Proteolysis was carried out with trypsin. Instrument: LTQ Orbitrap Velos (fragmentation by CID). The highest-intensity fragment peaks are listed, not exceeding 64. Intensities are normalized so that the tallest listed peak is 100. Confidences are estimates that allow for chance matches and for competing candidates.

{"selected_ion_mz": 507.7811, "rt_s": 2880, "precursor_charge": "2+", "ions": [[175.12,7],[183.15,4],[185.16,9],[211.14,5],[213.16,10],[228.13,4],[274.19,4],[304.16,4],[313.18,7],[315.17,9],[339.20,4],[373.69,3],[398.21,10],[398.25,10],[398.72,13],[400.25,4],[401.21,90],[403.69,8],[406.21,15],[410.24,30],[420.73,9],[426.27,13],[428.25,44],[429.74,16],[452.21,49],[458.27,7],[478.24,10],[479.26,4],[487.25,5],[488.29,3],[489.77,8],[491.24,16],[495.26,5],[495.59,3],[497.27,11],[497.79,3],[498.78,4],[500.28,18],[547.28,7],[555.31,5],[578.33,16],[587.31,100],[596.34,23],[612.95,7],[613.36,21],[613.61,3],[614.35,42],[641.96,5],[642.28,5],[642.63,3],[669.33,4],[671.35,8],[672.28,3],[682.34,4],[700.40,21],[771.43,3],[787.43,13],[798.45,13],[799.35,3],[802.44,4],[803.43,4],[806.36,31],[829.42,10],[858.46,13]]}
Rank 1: GVASLSVPER (confidence 99%)
PTMs: none; Intensity explained: 54%; Backbone bonds with an ion: 8 of 9; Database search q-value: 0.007; Cleavage: one end was not made by the enzyme; Residues the ladder does not order: G1-V2
Interpreted peaks:
* 175.12 = y1
* 304.16 = y2
* 401.21 = y3
* 500.28 = y4
* 587.31 = y5
* 700.40 = y6
* 787.43 = y7
* 858.46 = y8
* 429.74 = y8++
* 228.13 = b3
* 315.17 = b4
* 428.25 = b5
* 614.35 = b7
* 420.73 = y8-H2O++
* 410.24 = b5-H2O
* 497.27 = b6-H2O
* 596.34 = b7-H2O
* 400.25 = a5
* 498.78 = precursor-H2O++